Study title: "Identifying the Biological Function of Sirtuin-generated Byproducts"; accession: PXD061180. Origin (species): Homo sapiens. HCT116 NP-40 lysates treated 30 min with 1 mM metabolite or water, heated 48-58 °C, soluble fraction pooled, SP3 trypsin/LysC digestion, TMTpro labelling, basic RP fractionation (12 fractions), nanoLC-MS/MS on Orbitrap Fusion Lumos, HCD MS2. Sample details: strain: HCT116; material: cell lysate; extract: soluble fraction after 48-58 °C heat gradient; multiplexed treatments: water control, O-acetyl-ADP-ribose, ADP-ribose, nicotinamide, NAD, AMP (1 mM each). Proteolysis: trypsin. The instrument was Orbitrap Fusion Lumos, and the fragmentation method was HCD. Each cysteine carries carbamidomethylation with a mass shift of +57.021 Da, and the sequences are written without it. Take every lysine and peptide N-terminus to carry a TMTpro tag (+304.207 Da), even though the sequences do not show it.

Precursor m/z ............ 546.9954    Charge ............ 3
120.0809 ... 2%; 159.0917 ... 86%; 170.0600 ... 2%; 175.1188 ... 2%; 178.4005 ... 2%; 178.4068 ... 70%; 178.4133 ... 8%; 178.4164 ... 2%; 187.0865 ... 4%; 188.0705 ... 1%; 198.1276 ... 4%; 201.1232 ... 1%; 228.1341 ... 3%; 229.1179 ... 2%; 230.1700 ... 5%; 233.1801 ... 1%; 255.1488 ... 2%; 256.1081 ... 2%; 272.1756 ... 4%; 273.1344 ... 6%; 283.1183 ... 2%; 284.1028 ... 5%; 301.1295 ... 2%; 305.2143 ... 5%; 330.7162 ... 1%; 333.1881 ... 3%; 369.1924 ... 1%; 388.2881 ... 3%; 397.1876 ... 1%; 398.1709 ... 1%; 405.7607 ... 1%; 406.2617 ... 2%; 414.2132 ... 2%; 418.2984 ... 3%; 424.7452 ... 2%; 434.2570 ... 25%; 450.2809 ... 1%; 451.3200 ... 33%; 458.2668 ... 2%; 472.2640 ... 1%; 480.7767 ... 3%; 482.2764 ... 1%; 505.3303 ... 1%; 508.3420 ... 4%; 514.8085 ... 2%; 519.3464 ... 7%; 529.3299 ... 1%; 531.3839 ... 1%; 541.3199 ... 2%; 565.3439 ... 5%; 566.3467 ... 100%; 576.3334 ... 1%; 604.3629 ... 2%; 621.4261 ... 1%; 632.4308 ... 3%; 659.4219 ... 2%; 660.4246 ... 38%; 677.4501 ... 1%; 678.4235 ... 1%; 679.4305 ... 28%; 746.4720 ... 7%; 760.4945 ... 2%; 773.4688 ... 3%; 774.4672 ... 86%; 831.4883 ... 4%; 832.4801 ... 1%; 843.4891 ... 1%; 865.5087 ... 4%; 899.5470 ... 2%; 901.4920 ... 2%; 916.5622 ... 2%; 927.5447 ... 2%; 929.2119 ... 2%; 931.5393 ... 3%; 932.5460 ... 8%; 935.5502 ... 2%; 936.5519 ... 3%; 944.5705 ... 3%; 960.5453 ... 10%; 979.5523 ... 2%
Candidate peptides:
1. EIINWLDK (confidence 99%)
PTMs: only the fixed ones | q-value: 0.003 | Taxon: Homo sapiens | Neutral mass: 1637.964 Da
Fragment ions: 159.09 W immonium; 201.12 internal LD-CO; 228.13 internal IN; 229.12 internal LD; 273.13 internal NW-CO; 301.13 internal NW; 305.21 intact tag; 406.26 a1; 414.21 internal INW; 424.75 y4-NH3++; 434.26 b1; 451.32 y1; 519.35 a2; 529.33 b2-H2O; 541.32 precursor-NH3+++; 566.35 y2; 632.43 a3; 660.42 b3; 679.43 y3; 746.47 a4; 774.47 b4; 865.51 y4; 932.55 a5; 960.55 b5; 979.55 y5